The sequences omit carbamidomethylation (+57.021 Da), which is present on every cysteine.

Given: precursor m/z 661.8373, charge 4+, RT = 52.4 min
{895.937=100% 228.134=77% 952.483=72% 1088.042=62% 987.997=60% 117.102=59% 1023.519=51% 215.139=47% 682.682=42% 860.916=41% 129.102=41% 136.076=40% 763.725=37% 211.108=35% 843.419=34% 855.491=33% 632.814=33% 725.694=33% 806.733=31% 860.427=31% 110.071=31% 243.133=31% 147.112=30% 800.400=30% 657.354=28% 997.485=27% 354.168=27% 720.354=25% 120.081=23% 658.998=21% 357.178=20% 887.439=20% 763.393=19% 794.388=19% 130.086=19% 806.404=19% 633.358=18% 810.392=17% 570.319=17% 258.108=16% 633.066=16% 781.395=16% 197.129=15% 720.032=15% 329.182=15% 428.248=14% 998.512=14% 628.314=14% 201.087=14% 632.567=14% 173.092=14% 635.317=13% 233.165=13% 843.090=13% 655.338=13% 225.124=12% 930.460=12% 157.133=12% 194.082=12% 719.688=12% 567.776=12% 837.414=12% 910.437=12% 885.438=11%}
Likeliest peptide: VQELEAALATARQEHSELTEQYK (prob. 0.99)
Modified residues: none | Formula: C113H182N32O41 | Matched intensity: 64% | Bond coverage: 12 of 22 | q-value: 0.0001 | Residues the ladder does not order: V1-Q2, T10-E14, E17-Y22
Peak assignments: {"147.112": "y1 +K", "910.437": "y7", "997.485": "y8 +S", "567.776": "y9^2+ +H", "860.427": "y14^2+", "895.937": "y15^2+ +A", "952.483": "y16^2+ +L", "635.317": "y16^3+", "987.997": "y17^2+ +A", "658.998": "y17^3+", "1023.519": "y18^2+ +A", "682.682": "y18^3+", "1088.042": "y19^2+ +E", "725.694": "y19^3+", "763.393": "y20^3+ +L", "806.404": "y21^3+ +E", "228.134": "b2 +VQ", "357.178": "b3 +E", "129.102": "y1-18", "130.086": "y1-17", "887.439": "y15-17^2+", "211.108": "b2-17", "329.182": "a3", "173.092": "internal-AT", "197.129": "internal-LT-18", "201.087": "internal-EA", "215.139": "internal-LT", "225.124": "internal-EL-18", "243.133": "internal-EL", "258.108": "internal-QE", "110.071": "imm H", "136.076": "imm Y", "763.725": "y20^3+ isotope", "806.733": "y21^3+ isotope"}

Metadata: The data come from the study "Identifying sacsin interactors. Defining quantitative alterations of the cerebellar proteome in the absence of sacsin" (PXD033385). The study covers Homo sapiens and Mus musculus. Sample details: strain: C57BL/6; material: cerebellum; genotype: wild type; extract: whole tissue lysate (8 M urea); method: Orbitrap Exploris 480. Digestion enzyme: trypsin. Peptide fragmentation: HCD.